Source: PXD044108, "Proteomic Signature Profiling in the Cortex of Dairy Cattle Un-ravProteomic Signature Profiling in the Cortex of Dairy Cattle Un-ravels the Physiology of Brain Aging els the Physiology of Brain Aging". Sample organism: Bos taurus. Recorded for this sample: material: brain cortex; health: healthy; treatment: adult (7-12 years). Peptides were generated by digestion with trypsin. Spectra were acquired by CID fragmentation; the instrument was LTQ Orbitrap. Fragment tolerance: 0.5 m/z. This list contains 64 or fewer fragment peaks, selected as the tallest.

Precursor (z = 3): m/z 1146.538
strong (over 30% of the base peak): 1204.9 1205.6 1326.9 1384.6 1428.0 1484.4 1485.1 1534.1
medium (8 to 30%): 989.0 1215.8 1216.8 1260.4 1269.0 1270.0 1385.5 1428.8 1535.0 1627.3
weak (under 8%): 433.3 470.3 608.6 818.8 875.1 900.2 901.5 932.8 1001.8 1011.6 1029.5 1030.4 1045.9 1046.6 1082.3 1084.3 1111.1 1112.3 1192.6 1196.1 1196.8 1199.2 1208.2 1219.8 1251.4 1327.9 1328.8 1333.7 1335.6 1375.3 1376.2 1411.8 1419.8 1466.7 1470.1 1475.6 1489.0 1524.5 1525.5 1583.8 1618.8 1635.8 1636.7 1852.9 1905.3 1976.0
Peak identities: 1428.0: y24²⁺ | 1534.1: y26²⁺ | 1485.1: y25²⁺ | 1326.9: y22²⁺ | 1204.9: y20²⁺ | 1384.6: y23²⁺ | 1260.4: y21-H2O²⁺ | 1215.8: y10 | 1270.0: y21²⁺ | 989.0: y16²⁺ | 1627.3: y28²⁺ | 1216.8: y10+i | 470.3: b5 | 1029.5: b10 | 1636.7: y13+i | 1196.1: y20-H2O²⁺ | 1635.8: y13 | 1583.8: y27²⁺ | 608.6: y10²⁺ | 1030.4: b10+i | 1011.6: b10-H2O | 875.1: y14²⁺ | 932.8: y15²⁺
Top hit: SPSVVISDDEPGYDLN[Deamidated]LFC[Carbamidomethyl]IPNHYAEDLEK
Confidence in the match: 65%
Alternatives: SPSVVISDDEPGYDLNLFC[Carbamidomethyl]IPN[Deamidated]HYAEDLEK [15%]; anything else [20%]
Source protein: Hypoxanthine-guanine phosphoribosyltransferase (HPRT1, Q3SZ18); Precursor neutral mass: 3436.592 Da